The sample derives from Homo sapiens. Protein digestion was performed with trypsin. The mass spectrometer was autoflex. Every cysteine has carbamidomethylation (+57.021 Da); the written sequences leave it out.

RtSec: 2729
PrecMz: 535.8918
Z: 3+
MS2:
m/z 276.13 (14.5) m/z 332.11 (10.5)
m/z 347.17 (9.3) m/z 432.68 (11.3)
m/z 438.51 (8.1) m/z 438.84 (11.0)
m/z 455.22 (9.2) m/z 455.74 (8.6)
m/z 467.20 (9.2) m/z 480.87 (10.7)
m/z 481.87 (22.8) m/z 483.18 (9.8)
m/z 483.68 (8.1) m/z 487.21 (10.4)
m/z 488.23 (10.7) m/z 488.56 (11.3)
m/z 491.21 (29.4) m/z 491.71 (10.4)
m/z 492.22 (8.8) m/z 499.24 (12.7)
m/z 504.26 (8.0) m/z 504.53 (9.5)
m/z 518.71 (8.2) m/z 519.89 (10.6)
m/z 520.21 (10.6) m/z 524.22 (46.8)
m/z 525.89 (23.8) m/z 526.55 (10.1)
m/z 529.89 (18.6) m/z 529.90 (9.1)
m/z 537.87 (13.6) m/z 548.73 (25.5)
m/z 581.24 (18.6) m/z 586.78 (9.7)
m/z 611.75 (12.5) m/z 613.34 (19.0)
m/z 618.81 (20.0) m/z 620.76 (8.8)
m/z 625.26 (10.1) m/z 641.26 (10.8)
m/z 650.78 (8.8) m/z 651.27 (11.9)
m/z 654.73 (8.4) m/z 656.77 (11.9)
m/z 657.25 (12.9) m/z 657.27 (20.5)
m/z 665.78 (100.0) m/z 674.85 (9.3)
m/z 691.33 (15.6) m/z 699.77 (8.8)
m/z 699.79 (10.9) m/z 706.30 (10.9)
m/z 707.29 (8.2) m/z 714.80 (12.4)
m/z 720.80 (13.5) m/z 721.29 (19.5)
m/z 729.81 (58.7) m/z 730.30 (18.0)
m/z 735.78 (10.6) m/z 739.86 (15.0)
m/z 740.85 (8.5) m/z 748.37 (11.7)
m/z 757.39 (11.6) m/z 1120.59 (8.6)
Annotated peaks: no ion series assigned
Rank 1: unknown